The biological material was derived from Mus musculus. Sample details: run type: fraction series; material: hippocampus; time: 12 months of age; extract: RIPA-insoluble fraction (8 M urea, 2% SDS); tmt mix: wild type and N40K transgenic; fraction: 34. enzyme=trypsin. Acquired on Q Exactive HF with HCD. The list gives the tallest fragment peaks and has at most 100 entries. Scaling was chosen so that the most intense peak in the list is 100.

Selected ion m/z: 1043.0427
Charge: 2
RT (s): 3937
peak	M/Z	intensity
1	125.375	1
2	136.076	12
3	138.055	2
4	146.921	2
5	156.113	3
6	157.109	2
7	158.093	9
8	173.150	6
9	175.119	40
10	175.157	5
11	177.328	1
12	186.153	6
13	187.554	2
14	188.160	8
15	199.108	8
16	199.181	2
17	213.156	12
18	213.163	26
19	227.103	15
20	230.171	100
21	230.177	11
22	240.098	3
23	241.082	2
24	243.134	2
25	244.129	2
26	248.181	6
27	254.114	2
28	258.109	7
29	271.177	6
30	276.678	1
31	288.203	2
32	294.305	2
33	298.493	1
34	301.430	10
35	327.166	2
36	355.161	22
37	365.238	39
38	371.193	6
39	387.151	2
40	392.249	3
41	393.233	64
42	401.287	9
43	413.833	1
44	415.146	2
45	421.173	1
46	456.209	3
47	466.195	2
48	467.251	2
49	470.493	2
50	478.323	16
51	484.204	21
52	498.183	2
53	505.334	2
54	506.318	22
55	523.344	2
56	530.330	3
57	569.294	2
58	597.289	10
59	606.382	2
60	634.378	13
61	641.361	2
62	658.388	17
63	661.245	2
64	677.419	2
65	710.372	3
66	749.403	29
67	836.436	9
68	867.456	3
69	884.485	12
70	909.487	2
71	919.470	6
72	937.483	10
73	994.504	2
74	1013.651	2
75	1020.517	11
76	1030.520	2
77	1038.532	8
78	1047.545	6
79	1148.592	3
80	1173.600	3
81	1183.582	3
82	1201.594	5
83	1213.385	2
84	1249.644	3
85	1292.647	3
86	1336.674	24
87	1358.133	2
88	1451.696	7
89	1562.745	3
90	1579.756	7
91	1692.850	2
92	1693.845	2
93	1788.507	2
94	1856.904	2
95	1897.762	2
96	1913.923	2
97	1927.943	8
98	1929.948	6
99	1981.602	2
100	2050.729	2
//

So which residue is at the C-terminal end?
Arginine, i.e. R.

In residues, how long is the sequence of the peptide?
Peptide length = 15 residues.

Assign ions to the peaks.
{"230.171": "whole tag", "393.233": "b1", "175.119": "y1", "365.238": "a1", "749.403": "b4", "1336.674": "y11", "506.318": "b2", "355.161": "int. PEQ", "484.204": "int. PEQE", "658.388": "y5", "478.323": "a2", "227.103": "int. PE", "634.378": "b3", "884.485": "y7", "136.076": "imm. Y", "1020.517": "b7-H2O", "597.289": "int. PEQEL", "937.483": "b6", "401.287": "y3", "158.093": "y1-NH3", "836.436": "b5", "1038.532": "b7", "199.108": "int. PE-CO", "258.109": "int. EQ", "1451.696": "y12", "1579.756": "y13", "1047.545": "y8", "371.193": "int. QEL", "919.470": "b6-H2O", "271.177": "y2-NH3", "1201.594": "b8", "240.098": "int. EQ-H2O", "1249.644": "y10", "1148.592": "y9", "1183.582": "b8-H2O", "1562.745": "y13-NH3", "710.372": "int. PEQELL", "867.456": "y7-NH3", "1173.600": "a8", "530.330": "y4", "1693.845": "y14 M+1", "157.109": "y1-H2O", "387.151": "int. EQE", "288.203": "y2", "909.487": "a6", "1692.850": "y14", "1030.520": "y8-NH3", "641.361": "y5-NH3", "243.134": "int. EL", "606.382": "a3"}

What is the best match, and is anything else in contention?
[TMT6plex]-YIQDSTTYPEQELLR (prob. 99%)

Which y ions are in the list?
y1, y2, y3, y4, y5, y7, y8, y9, y10, y11, y12, y13 and y14.